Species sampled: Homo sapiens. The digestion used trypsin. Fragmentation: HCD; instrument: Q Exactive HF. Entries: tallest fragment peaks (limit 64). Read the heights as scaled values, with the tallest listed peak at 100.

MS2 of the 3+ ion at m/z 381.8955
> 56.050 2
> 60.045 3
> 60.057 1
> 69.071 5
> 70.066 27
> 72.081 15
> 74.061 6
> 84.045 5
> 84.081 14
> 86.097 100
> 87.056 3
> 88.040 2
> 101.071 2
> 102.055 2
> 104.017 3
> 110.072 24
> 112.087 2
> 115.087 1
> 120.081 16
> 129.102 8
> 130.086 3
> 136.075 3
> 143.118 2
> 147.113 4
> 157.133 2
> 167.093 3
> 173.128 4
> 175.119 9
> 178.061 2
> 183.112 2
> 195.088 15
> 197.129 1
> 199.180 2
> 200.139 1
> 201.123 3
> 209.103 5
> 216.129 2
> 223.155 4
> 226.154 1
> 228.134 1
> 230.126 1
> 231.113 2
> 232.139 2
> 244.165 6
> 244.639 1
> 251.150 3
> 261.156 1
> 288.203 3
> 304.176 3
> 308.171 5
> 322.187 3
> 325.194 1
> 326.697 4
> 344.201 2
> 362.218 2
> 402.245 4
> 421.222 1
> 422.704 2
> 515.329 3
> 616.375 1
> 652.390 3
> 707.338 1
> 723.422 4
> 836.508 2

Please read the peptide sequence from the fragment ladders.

Neutral precursor mass: 1142.665 Da, from m/z 381.8955 at charge 3+.

y ions, from the C-terminus, starting at water plus a proton (19.018):
y1 175.119: +156.101 = R
y2 288.203: +113.084 = L/I
y3 402.245: +114.042 = N
y4 515.329: +113.084 = L/I
y5 652.390: +137.061 = H
y6 723.422: +71.032 = A
y7 836.508: +113.086 = L/I
What is left from the last y ion to MH+: 307.16 = an unresolved gap

So far the sequence reads [307.16 Da]LAHLNLR, with masses in place of the unread parts. Any L could be I.

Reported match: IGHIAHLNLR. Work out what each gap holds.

307.16 = IGH (calculated 307.164)
Calculated mass 1142.667 Da; observed 1142.665 Da.

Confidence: high, 99%
Interpreted peaks: 86.097 is Imm-L/I | 87.056 is Imm-N | 110.072 is Imm-H | 112.087 is Imm-R-NH3 | 143.118 is a2 | 167.093 is internal GH-CO | 175.119 is y1 | 195.088 is internal GH | 200.139 is internal LN-CO | 209.103 is internal AH | 223.155 is internal HI-CO | 228.134 is internal LN | 251.150 is internal HI | 288.203 is y2 | 308.171 is b3 | 322.187 is internal HIA | 325.194 is y8³⁺ | 326.697 is y5²⁺ | 344.201 is y9³⁺ | 362.218 is y6²⁺ | 402.245 is y3 | 515.329 is y4 | 652.390 is y5 | 723.422 is y6 | 836.508 is y7